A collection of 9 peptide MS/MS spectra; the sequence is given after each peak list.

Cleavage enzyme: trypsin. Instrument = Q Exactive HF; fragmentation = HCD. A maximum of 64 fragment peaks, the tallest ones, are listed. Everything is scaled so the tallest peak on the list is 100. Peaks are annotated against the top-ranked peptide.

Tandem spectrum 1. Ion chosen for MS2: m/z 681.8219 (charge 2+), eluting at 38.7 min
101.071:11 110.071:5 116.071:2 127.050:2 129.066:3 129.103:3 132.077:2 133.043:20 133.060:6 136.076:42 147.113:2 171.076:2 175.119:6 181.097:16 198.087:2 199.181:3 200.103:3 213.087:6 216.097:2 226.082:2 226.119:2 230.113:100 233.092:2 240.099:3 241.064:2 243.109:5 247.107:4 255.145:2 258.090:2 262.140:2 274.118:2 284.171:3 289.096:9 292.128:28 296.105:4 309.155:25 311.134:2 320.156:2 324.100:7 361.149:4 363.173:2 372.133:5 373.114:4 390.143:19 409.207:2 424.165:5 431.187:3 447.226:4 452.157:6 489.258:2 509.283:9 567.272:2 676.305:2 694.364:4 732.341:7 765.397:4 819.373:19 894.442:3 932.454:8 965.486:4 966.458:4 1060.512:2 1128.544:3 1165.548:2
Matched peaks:
| m/z | ion |
|---|---|
| 101.071 | Q immonium |
| 171.076 | b(2)-H2O |
| 175.119 | y(1) |
| 431.187 | b(4) |
| 489.258 | y(3) |
| 732.341 | y(6) |
| 819.373 | y(7) |
| 932.454 | y(8) |
| 1060.512 | y(9) |
Match: STNQLSGGEWQR (0.90)
Formula: C56H87N19O21
Calculated monoisotopic mass: 1361.6324 Da
Error: -2.3 ppm
Explained intensity: 13%

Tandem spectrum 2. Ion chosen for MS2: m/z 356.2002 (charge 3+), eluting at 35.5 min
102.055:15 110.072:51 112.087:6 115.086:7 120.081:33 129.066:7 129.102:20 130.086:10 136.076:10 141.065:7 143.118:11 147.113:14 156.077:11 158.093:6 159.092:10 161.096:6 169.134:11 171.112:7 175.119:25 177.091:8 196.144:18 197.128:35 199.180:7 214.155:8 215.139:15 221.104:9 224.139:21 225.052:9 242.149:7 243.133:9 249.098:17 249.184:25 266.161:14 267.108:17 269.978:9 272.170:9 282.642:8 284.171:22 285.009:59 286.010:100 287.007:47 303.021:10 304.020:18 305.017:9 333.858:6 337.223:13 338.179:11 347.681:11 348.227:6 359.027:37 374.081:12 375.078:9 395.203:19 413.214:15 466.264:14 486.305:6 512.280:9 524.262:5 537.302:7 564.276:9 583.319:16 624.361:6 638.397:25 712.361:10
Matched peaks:
| m/z | ion |
|---|---|
| 102.055 | E immonium |
| 110.072 | H immonium |
| 129.102 | y(1)-H2O |
| 130.086 | y(1)-NH3 |
| 147.113 | y(1) |
| 214.155 | a(2) |
| 224.139 | b(2)-H2O |
| 242.149 | b(2) |
| 266.161 | y(2)-H2O |
| 284.171 | y(2) |
| 337.223 | b(3)-H2O |
| 347.681 | y(6)-H2O++ |
| 395.203 | y(3)-H2O |
| 413.214 | y(3) |
| 466.264 | b(4)-H2O |
| 512.280 | y(4) |
| 537.302 | b(5)-H2O |
| 583.319 | y(5) |
| 712.361 | y(6) |
Match: QLLEAVEHK (0.99)
Formula: C47H79N13O15
Calculated monoisotopic mass: 1065.5819 Da
Error: -2.9 ppm
Explained intensity: 29%

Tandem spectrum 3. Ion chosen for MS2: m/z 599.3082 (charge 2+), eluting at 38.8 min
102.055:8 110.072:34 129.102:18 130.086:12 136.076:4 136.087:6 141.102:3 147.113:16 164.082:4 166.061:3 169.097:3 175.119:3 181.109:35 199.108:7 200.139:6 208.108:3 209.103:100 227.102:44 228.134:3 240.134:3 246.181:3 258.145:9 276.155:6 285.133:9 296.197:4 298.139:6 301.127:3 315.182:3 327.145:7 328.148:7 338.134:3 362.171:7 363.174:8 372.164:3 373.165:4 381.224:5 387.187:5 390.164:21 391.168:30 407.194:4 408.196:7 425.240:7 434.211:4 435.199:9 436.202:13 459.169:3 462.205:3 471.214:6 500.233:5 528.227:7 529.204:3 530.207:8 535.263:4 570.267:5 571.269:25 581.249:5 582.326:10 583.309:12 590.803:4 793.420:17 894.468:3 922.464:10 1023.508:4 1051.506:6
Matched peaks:
| m/z | ion |
|---|---|
| 102.055 | E immonium |
| 129.102 | y(1)-H2O |
| 130.086 | y(1)-NH3 |
| 147.113 | y(1) |
| 258.145 | y(2)-H2O |
| 276.155 | y(2) |
| 381.224 | b(3) |
| 387.187 | y(3)-H2O |
| 793.420 | b(7) |
| 894.468 | a(8) |
| 922.464 | b(8) |
| 1023.508 | a(9) |
| 1051.506 | b(9) |
Match: [Gln->pyro-Glu]-QIRPLSDEEK (0.90)
Formula: C51H84N14O19
Calculated monoisotopic mass: 1196.6037 Da
Error: -1.6 ppm
Explained intensity: 19%

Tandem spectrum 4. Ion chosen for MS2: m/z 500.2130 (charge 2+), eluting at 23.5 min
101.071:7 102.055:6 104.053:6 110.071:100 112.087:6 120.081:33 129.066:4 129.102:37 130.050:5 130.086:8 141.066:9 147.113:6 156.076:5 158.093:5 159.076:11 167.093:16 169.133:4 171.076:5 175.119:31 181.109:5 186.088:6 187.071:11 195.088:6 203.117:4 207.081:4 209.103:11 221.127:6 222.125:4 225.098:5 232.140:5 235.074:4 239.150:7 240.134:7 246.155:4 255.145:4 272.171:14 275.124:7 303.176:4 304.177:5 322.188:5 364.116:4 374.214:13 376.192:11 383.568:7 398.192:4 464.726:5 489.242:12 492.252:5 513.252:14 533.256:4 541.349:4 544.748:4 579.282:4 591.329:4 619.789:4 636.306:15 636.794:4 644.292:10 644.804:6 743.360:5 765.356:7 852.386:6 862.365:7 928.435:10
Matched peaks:
| m/z | ion |
|---|---|
| 101.071 | Q immonium |
| 102.055 | E immonium |
| 104.053 | M immonium |
| 112.087 | R-NH3 immonium |
| 120.081 | F immonium |
| 158.093 | y(1)-NH3 |
| 171.076 | b(2)-CH4SO |
| 175.119 | y(1) |
| 207.081 | a(2) |
| 235.074 | b(2) |
| 303.176 | y(2) |
| 364.116 | b(3) |
| 374.214 | y(3) |
| 489.242 | y(4) |
| 636.306 | y(5) |
| 765.356 | y(6) |
| 852.386 | y(7) |
Match: M[Oxidation]SEFDAQR (0.99)
Formula: C40H62N12O16S
Calculated monoisotopic mass: 998.4127 Da
Error: -1.3 ppm
Explained intensity: 28%

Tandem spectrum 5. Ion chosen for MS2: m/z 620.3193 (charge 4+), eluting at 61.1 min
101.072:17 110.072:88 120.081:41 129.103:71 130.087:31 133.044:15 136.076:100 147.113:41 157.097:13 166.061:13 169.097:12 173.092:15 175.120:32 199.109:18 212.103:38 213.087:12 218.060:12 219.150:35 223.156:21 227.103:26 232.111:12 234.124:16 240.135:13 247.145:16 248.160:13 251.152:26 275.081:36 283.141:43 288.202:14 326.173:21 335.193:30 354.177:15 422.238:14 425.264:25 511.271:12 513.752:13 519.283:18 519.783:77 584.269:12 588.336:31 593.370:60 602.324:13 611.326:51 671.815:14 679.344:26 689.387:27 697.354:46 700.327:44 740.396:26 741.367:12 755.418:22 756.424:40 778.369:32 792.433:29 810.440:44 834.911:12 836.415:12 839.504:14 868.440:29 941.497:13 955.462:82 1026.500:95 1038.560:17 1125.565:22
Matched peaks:
| m/z | ion |
|---|---|
| 101.072 | Q immonium |
| 110.072 | H immonium |
| 133.044 | C(cam) immonium |
| 175.120 | y(1) |
| 240.135 | b(2)-H2O |
| 275.081 | int(GGC[Carbamidomethyl]) |
| 288.202 | y(2) |
| 326.173 | int(PDL) |
| 354.177 | b(3)-H2O |
| 425.264 | y(3) |
| 513.752 | y(9)++ |
| 584.269 | b(5) |
| 611.326 | y(5) |
| 671.815 | y(12)++ |
| 679.344 | b(6)-H2O |
| 697.354 | b(6) |
| 700.327 | y(13)++ |
| 778.369 | y(15)++ |
| 792.433 | b(7)-H2O |
| 810.440 | b(7) |
| 834.911 | y(16)++ |
| 868.440 | y(7) |
| 955.462 | y(8) |
| 1026.500 | y(9) |
| 1125.565 | y(10) |
Match: EKNPDLIIGVGGC[Carbamidomethyl]VASQEGEHIR (0.90)
Formula: C104H172N32O36S
Calculated monoisotopic mass: 2477.2333 Da
Error: +6.0 ppm
Explained intensity: 44%

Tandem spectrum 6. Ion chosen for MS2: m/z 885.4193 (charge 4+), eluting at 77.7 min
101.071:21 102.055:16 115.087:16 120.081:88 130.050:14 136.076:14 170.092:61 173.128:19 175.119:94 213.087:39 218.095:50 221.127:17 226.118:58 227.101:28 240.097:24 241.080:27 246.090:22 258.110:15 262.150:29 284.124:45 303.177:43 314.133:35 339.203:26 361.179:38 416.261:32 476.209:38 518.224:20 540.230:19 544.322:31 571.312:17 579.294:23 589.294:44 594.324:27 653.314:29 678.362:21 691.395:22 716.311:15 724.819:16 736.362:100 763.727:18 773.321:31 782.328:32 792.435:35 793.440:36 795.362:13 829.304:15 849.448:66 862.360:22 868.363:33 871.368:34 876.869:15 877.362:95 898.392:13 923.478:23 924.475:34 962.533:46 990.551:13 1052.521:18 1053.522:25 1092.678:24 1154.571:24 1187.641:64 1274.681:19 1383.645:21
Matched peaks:
| m/z | ion |
|---|---|
| 101.071 | Q immonium |
| 102.055 | E immonium |
| 120.081 | F immonium |
| 175.119 | y(1) |
| 218.095 | a(2) |
| 246.090 | b(2) |
| 284.124 | int(PDA) |
| 314.133 | int(PES) |
| 339.203 | int(PQL) |
| 361.179 | y(3) |
| 476.209 | y(4) |
| 518.224 | int(PDAFS) |
| 540.230 | int(PESPE) |
| 589.294 | y(5) |
| 594.324 | y(10)++ |
| 653.314 | int(PESPEI) |
| 736.362 | y(6) |
| 849.448 | y(7) |
| 898.392 | b(8) |
| 962.533 | y(8) |
| 1187.641 | y(10) |
| 1274.681 | y(11) |
Match: NMPESPEIFEQAM[Oxidation]SNLPDAFSPQLLFLDADR (0.90)
Formula: C156H236N38O52S2
Calculated monoisotopic mass: 3537.6432 Da
Error: +1.4 ppm
Explained intensity: 44%

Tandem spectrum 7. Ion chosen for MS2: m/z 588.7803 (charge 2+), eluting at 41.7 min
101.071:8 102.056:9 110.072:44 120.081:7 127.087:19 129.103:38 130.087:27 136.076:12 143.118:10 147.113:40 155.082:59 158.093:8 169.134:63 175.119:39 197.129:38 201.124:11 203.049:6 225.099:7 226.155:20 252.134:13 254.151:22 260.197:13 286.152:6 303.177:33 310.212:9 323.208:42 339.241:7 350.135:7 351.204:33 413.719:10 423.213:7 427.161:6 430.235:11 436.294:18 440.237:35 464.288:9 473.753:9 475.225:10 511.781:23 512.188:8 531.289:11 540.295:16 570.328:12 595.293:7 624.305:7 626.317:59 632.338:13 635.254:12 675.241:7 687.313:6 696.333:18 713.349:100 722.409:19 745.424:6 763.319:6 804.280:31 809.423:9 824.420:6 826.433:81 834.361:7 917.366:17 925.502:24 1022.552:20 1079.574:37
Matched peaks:
| m/z | ion |
|---|---|
| 102.056 | E immonium |
| 110.072 | H immonium |
| 129.103 | y(1)-H2O |
| 130.087 | y(1)-NH3 |
| 136.076 | Y immonium |
| 147.113 | y(1) |
| 260.197 | y(2) |
| 430.235 | y(7)++ |
| 473.753 | y(8)++ |
| 675.241 | b(6) |
| 722.409 | y(6) |
| 804.280 | b(7) |
| 917.366 | b(8) |
Match: DDSHGYELIK (0.99)
Formula: C51H77N13O19
Calculated monoisotopic mass: 1175.5459 Da
Error: +0.2 ppm
Explained intensity: 21%

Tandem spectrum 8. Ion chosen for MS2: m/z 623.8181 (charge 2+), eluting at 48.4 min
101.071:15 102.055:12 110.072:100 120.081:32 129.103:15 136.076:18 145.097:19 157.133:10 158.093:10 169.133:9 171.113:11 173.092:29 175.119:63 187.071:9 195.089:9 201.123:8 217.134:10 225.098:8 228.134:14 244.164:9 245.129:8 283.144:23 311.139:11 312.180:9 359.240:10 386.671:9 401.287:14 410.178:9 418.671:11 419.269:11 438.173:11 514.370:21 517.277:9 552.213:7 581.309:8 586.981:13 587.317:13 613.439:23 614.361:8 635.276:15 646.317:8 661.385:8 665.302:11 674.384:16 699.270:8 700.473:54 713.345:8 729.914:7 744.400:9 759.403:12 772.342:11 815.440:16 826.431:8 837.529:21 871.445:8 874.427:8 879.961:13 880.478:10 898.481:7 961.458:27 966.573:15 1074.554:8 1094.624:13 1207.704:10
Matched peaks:
| m/z | ion |
|---|---|
| 102.055 | E immonium |
| 145.097 | a(2) |
| 158.093 | y(1)-NH3 |
| 173.092 | b(2) |
| 175.119 | y(1) |
| 517.277 | y(4) |
| 646.317 | y(5) |
| 759.403 | y(6) |
| 874.427 | y(7) |
| 961.458 | y(8) |
| 1074.554 | y(9) |
Match: TAISDLEVENR (0.99)
Formula: C51H87N15O21
Calculated monoisotopic mass: 1245.6201 Da
Error: +1.2 ppm
Explained intensity: 21%

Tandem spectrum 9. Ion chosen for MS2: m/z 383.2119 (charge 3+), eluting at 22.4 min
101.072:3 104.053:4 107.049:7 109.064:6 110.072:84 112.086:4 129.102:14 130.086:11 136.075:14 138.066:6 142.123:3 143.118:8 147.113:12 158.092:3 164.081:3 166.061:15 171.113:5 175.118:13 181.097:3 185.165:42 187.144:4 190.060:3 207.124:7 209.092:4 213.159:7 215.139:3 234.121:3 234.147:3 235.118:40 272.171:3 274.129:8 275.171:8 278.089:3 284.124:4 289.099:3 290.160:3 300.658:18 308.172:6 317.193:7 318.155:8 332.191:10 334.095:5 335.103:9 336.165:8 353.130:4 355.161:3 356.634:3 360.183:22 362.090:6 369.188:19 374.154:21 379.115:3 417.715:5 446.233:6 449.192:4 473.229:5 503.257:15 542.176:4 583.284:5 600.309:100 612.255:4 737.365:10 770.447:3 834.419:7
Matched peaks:
| m/z | ion |
|---|---|
| 110.072 | H immonium |
| 112.086 | R-NH3 immonium |
| 158.092 | y(1)-NH3 |
| 175.118 | y(1) |
| 185.165 | a(2) |
| 187.144 | int(IT-CO) |
| 207.124 | int(PH-CO) |
| 213.159 | b(2) |
| 215.139 | int(IT) |
| 235.118 | int(PH) |
| 284.124 | int(PGE) |
| 300.658 | y(6)++ |
| 317.193 | y(3) |
| 318.155 | int(TPH-H2O) |
| 336.165 | int(TPH) |
| 355.161 | int(PGEA) |
| 360.183 | y(7)-H2O++ |
| 369.188 | y(7)++ |
| 417.715 | y(8)++ |
| 446.233 | y(4) |
| 503.257 | y(5) |
| 583.284 | y(6)-NH3 |
| 600.309 | y(6) |
| 737.365 | y(7) |
| 834.419 | y(8) |
Match: VITPHPGEAAR (0.99)
Formula: C50H82N16O15
Calculated monoisotopic mass: 1146.6146 Da
Error: -0.6 ppm
Explained intensity: 65%